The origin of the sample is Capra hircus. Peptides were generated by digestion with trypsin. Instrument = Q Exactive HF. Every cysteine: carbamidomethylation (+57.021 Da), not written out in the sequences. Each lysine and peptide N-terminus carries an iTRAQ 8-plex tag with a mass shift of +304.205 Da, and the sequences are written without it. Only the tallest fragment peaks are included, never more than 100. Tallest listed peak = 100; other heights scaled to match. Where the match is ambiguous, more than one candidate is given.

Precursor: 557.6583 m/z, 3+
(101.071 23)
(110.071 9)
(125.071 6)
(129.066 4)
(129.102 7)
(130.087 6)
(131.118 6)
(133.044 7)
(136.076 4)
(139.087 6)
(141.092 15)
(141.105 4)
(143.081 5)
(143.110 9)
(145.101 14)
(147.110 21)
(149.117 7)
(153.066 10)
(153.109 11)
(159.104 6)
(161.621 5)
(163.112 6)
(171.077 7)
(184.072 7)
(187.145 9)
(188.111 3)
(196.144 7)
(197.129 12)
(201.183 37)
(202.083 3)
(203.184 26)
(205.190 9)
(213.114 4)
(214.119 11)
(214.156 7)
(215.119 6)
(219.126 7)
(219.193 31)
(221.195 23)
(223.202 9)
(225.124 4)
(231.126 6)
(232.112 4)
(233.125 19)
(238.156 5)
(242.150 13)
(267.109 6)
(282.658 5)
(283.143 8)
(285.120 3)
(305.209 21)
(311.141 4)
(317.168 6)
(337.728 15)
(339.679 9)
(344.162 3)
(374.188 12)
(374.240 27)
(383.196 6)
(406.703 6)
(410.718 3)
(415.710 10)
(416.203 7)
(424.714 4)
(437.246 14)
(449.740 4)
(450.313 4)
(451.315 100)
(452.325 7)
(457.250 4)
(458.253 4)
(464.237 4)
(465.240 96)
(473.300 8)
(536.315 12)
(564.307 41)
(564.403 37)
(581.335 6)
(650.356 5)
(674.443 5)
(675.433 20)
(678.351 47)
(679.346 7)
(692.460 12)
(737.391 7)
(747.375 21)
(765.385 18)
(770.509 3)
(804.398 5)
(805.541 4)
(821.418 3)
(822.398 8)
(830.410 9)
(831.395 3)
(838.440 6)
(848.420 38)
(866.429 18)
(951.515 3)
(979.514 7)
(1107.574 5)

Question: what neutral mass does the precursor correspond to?
The value is 1669.953 Da, the product of (m/z − 1.00728) and 3.

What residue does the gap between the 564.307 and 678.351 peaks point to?
Between the peaks lies a gap of 114.044, matching asparagine (N), for which the residue mass is 114.043.

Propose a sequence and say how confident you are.
CVNSTLQIK - confident, 99%

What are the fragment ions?
imm. Q 101.071, imm. C(cam) 133.044, int. NS-H2O 184.072, int. NS 202.083, int. VN 214.119, int. LQ-CO 214.156, int. LQ 242.150, intact tag 305.209, a1 437.246, y1 451.315, b1 465.240, a2 536.315, b2 564.307, y2 564.403, a3 650.356, y3-H2O 674.443, y3-NH3 675.433, b3 678.351, y3 692.460, a4 737.391, b4-H2O 747.375, b4 765.385, y4 805.541, a5 838.440, b5-H2O 848.420, b5 866.429, a6 951.515, b6 979.514, b7 1107.574

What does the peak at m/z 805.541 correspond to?
At m/z 805.541 the ion is y4, which denotes the last 4 residues (LQIK), charge 1+.